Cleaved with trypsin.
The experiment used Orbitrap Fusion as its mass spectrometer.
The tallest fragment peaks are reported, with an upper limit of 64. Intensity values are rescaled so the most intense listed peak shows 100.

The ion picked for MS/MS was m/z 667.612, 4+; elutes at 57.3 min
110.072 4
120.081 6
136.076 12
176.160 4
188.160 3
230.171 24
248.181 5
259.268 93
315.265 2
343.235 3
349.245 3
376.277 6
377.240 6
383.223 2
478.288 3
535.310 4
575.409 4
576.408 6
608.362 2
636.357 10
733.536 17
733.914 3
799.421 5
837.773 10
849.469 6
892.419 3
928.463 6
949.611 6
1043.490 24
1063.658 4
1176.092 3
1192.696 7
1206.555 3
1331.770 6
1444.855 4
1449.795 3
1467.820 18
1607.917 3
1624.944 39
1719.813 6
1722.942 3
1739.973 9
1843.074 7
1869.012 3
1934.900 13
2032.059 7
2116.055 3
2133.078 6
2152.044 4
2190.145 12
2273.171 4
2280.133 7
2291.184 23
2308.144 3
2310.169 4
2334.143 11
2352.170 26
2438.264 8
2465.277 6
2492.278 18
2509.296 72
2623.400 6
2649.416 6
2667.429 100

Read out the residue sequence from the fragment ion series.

Precursor (4+) at m/z 667.612: neutral mass 2666.419 Da.

y ions read from the C-terminal end; the starting point is water plus a proton (19.018):
y1 376.277: +357.259 = K(+229.16)
y2 733.536: +357.259 = K(+229.16)
y4 949.611: +216.075 = a gap that could be D + T, or E + S
y5 1063.658: +114.047 = N
y6 1192.696: +129.038 = E
y ion 1624.944: +432.248 = a gap (residues unknown)
y ion 1739.973: +115.029 = D
y ion 1869.012: +129.039 = E
y ion 2190.145: +321.133 = a gap (residues unknown)
y ion 2291.184: +101.039 = T
Subtracting the last y ion from MH+: 376.24 = F with the terminal +229.16

Series: b; read from: N-terminus; start: a proton (1.007):
b1 377.240: +376.233 = F with the terminal +229.16
b2 478.288: +101.048 = T
b3 535.310: +57.022 = G
b4 636.357: +101.047 = T
b5 799.421: +163.064 = Y
b6 928.463: +129.042 = E
b7 1043.490: +115.027 = D
b8 1206.555: +163.065 = Y
b ion 1934.900: +728.345 = a gap (residues unknown)
What is left from the last b ion to MH+ less water: 714.52 = possibly K(+229.16) + K(+229.16)

From b 1206.555, y 1192.696 and the neutral mass: 269.18 = a gap that could be L/I + R

Combined: (+229.16)-FTGTYEDY{269.18}EN{216.075}K(+229.16)K(+229.16). These steps give only the mass of each gap.

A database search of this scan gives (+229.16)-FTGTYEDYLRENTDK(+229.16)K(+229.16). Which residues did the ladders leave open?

- LR: calculated 269.185, observed 269.18
- TD: calculated 216.075, observed 216.075
Total: 2666.416 Da calculated, 2666.419 Da from the precursor.

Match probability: 0.99
Fragment annotation: 120.081 = imm F, 136.076 = imm Y, 230.171 = cleaved tag, 349.245 = a1, 376.277 = y1, 377.240 = b1, 478.288 = b2, 535.310 = b3, 608.362 = a4, 636.357 = b4, 733.536 = y2, 799.421 = b5, 928.463 = b6, 949.611 = y4, 1043.490 = b7, 1063.658 = y5, 1192.696 = y6, 1206.555 = b8, 1331.770 = y7-NH3, 1444.855 = y8-NH3, 1607.917 = y9-NH3, 1624.944 = y9, 1722.942 = y10-NH3, 1739.973 = y10, 1869.012 = y11, 1934.900 = b14, 2190.145 = y14, 2273.171 = y15-H2O, 2291.184 = y15, 2667.429 = precursor